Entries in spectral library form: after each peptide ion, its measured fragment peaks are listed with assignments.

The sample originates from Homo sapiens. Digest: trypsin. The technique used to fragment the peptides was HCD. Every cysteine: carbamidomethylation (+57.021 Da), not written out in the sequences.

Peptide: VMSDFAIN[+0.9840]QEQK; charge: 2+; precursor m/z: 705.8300
    [110.097 6]
    [120.081 6] Imm-F
    [125.997 6]
    [130.085 7] y1-NH3
    [136.031 6]
    [146.735 6]
    [154.278 7]
    [155.118 79]
    [168.062 7]
    [183.113 10]
    [187.498 7]
    [203.121 91] a2
    [218.557 7]
    [219.117 7]
    [231.116 42] b2
    [237.985 7]
    [275.172 9] y2
    [385.078 9]
    [421.178 13]
    [446.208 9]
    [465.273 9]
    [532.274 13] y4
    [578.353 11]
    [647.300 100] y5
    [760.391 42] y6
    [768.195 12]
    [831.424 35] y7
    [978.492 12] y8
    [1180.552 67] y10
    [1243.940 12]
Estimated confidence: high